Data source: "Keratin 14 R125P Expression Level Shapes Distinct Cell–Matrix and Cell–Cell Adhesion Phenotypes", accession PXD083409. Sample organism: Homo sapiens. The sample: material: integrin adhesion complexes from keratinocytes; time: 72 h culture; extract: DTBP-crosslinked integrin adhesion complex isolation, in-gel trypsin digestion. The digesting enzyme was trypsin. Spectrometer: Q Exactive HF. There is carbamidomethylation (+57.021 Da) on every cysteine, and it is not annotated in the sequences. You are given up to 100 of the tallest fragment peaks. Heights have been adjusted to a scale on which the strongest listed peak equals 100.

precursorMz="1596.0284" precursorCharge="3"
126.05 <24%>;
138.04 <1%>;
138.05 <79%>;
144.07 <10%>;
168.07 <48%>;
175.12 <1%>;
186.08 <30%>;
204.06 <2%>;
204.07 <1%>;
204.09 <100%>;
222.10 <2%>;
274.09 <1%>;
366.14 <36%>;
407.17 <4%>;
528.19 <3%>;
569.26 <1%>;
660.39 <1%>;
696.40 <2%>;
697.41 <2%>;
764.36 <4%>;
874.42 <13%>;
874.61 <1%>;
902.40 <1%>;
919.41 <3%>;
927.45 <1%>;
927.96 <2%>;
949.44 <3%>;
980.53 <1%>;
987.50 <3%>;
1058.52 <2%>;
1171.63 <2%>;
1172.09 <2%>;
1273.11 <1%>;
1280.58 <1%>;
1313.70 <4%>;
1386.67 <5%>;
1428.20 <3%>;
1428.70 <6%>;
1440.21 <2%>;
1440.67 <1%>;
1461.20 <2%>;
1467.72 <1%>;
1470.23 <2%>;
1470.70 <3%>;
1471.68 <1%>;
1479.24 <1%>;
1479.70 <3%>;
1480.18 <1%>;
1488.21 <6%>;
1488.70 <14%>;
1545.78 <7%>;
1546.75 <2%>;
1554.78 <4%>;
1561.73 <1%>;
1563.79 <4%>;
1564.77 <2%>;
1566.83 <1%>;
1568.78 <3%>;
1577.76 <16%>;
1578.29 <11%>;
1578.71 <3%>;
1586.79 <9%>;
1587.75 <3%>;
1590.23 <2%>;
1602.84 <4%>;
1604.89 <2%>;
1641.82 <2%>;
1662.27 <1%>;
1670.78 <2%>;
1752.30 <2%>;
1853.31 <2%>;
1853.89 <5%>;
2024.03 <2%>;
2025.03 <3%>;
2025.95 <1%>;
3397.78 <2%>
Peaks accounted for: 175.12 y1 +R, 569.26 y5, 874.42 y8 +PAH, 987.50 y9 +L, 1058.52 y10 +A, 1171.63 y11 +L, 1313.70 y13 +AA, 1428.70 y14 +D, 1641.82 y16 +NV, 1853.89 y18 +PD, 927.45 y18(2+), 2024.03 y20 +GI, 1172.09 y23(2+) +GFD, 1273.11 y25(2+) +SD, 919.41 b9, 902.40 b9-NH3, 138.05 ox HexNAc fragment, 144.07 ox HexNAc fragment, 168.07 ox HexNAc-2H2O, 186.08 ox HexNAc-H2O, 204.09 ox HexNAc, 366.14 ox HexHexNAc, 528.19 ox Hex2HexNAc, 1386.67 Y0(2+), 1488.21 Y1(2+), 1670.78 Y3(2+), 927.96 y18(2+) M+1, 1488.70 Y1(2+) M+1, 2025.03 y20 M+1
Proposed sequence: NISDGFDGIPDNVDAALALPAHSYSGR with an N-glycan of about 2013 Da, composition not settled, taking the precursor as the M+1 isotope peak
Confidence: strong